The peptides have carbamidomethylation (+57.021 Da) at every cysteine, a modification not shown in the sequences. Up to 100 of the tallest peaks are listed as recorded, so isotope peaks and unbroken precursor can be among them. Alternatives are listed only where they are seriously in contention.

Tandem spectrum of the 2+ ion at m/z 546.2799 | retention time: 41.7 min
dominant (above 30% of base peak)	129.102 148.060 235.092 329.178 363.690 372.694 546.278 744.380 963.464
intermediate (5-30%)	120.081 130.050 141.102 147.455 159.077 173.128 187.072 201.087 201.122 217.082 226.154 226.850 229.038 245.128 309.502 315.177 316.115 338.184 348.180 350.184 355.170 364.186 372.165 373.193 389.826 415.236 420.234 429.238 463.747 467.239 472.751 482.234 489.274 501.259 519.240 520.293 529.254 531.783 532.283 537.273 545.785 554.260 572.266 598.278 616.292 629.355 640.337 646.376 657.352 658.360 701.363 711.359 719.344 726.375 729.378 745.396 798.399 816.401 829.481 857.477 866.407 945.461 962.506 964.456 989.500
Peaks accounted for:
mz,ion
148.060,y1 +E
235.092,y2 +S
348.180,y3 +L
572.266,y5 +HS
719.344,y6 +F
866.407,y7 +F
963.464,y8 +P
482.234,y8++
226.154,b2 +KP
520.293,b4 +FF
657.352,b5 +H
329.178,b5++
744.380,b6 +S
372.694,b6++
857.477,b7 +L
429.238,b7++
472.751,b8++ +S
130.050,y1-H2O
217.082,y2-H2O
554.260,y5-H2O
945.461,y8-H2O
640.337,b5-NH3
726.375,b6-H2O
363.690,b6-H2O++
364.186,b6-NH3++
420.234,b7-H2O++
463.747,b8-H2O++
629.355,a5
537.273,precursor-H2O++
546.278,precursor++
173.128,internal SL-CO
201.122,internal SL
245.128,internal PF
338.184,internal HSL
372.165,internal FHS
519.240,internal FFHS
529.254,internal PFFH
616.292,internal PFFHS
729.378,internal PFFHSL
120.081,imm. F
373.193,b6++ isotope
658.360,b5 isotope
Rank 1: KPFFHSLSE (confidence 99%)
Mods: none; Backbone bonds with an ion: 8 of 8; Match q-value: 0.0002; Source protein: Thioredoxin (TXN, P10599); Location: 39-47

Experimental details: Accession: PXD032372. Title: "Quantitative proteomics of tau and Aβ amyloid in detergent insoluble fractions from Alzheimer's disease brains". The sample under study is from Homo sapiens. Protease for the digest: Lys-N. Run on Orbitrap Eclipse, fragmented with HCD.